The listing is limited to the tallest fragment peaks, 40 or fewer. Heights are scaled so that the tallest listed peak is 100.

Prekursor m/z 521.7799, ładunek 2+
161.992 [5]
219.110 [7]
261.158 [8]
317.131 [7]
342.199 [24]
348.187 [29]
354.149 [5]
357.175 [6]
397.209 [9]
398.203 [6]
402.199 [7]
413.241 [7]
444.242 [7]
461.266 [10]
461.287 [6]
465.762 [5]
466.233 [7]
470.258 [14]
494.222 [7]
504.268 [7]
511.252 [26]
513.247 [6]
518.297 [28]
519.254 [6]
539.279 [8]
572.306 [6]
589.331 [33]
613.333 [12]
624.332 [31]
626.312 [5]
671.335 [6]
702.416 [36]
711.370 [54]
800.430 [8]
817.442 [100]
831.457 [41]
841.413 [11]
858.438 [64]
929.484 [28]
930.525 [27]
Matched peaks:
ion	m/z
y7	858.438
y6	711.370
y5	624.332
y8	929.484
y4	511.252
y7-NH3	841.413
y3	397.209
internal SLNS	402.199
y4-NH3	494.222
Top candidate: LAFSLNSYK, high, 99%
PTMs: none; Cleavages seen: 6 of 8; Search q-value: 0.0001; From protein: Glucosamine 6-phosphate N-acetyltransferase (gna1, O13738); Location: 69-77; Precursor neutral mass: 1041.545 Da
Probable co-eluting peptide: IIDLAGLSNK, 2+, precursor 522.31. Ions: y2 261.158, y3 348.187, y5 518.297, y6 589.331, y7 702.416, y8 817.442, y9 930.525

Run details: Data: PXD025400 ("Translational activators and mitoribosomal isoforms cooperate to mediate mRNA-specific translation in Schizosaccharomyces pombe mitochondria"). Species of origin: Schizosaccharomyces pombe 927. The sample: material: mitochondria; extract: anti-cMyc immunoprecipitate. Digestion protease: trypsin. The mass spectrometer was timsTOF Pro.